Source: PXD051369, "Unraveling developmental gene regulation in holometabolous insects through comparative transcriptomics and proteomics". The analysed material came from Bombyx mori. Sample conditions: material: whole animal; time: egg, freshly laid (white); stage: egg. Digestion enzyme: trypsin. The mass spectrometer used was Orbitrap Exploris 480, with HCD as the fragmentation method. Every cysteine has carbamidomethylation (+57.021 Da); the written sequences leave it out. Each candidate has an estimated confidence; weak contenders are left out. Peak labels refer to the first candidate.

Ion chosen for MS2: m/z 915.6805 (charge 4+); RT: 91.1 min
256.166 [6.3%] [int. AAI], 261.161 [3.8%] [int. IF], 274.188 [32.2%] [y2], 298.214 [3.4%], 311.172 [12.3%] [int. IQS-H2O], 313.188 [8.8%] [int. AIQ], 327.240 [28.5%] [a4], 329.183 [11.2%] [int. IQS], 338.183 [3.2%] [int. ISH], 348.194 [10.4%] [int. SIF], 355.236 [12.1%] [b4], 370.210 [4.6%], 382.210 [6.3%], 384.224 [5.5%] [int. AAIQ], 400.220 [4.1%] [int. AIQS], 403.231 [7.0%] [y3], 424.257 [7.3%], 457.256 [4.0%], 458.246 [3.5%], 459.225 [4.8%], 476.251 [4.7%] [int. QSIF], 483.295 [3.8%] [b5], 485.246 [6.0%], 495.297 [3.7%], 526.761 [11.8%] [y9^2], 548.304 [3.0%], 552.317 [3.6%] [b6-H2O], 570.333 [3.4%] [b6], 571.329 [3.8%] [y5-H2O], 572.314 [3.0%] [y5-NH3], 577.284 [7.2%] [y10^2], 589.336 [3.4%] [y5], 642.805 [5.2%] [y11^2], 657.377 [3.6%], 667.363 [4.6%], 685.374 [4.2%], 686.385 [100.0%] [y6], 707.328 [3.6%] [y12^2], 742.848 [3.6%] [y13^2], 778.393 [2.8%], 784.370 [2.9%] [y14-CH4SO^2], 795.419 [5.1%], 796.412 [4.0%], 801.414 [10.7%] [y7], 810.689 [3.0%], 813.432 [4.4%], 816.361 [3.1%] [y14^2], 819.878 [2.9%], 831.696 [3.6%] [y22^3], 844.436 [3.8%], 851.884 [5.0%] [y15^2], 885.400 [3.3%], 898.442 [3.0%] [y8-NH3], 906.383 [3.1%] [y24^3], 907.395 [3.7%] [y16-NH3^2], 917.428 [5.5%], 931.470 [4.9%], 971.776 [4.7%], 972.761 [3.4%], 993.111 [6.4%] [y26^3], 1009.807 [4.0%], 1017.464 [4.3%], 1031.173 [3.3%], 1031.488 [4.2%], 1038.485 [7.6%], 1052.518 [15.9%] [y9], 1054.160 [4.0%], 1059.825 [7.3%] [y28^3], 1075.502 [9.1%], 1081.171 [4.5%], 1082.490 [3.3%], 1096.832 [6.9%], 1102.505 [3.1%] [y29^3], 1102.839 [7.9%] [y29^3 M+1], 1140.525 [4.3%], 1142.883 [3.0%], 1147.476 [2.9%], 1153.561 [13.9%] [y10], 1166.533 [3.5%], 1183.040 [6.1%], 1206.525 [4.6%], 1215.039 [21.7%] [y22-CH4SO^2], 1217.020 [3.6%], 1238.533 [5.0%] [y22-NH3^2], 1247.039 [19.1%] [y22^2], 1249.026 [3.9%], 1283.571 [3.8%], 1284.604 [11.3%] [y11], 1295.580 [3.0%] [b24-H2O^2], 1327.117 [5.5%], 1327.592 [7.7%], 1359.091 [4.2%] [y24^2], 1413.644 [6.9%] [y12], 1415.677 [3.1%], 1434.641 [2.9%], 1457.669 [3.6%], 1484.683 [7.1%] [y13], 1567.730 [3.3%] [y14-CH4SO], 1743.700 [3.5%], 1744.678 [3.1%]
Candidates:
1. VAAIQSIFISHPTGEM(ox)MQAM(ox)AEMTHNDPSVEVR (confidence 0.55)
2. VAAIQSIFISHPTGEMM(ox)QAM(ox)AEMTHNDPSVEVR (confidence 0.40)
Observed mass: 3658.693 Da